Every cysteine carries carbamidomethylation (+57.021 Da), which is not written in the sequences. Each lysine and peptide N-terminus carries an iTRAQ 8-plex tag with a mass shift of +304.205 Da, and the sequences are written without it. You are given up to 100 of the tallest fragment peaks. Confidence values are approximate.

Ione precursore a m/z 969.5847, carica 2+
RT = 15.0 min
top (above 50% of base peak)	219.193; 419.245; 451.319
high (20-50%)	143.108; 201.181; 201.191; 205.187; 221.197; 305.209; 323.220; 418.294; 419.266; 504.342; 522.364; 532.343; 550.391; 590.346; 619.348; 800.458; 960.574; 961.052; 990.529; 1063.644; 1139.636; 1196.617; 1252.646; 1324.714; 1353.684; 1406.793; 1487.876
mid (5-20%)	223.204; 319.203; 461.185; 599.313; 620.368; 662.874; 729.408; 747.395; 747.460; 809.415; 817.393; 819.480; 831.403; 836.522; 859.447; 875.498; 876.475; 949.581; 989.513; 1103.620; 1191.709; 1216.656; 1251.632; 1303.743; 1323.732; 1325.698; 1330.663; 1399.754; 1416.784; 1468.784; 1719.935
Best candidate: NLSQQNLNSLAK (firm)
Modified residues: only the fixed ones
Theoretical neutral mass: 1937.1155 Da
Precursor mass error: +20.3 ppm
Intensity explained: 35%
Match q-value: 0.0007
Precursor neutral mass: 1937.155 Da
Residues the ladder does not order: N1-L2, S3-Q4, S9-L10
Ion assignments: {"y1": 451.319, "y2": 522.364, "y5": 836.522, "y6": 949.581, "y7": 1063.644, "y8": 1191.709, "y10": 1406.793, "b2": 532.343, "b5": 875.498, "b6": 989.513, "b8": 1216.656, "b10": 1416.784, "y5-NH3": 819.480, "b4-H2O": 729.408, "b10-NH3": 1399.754, "a2": 504.342, "precursor-H2O²⁺": 960.574, "precursor-NH3²⁺": 961.052}

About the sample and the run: The sample originates from Arachis hypogaea. Experimental condition: run type: fraction series; material: shell; extract: high-pH reversed-phase peptide fraction; itraq channels: mixed treatment conditions. For digestion, trypsin was used. The instrument was TripleTOF 5600.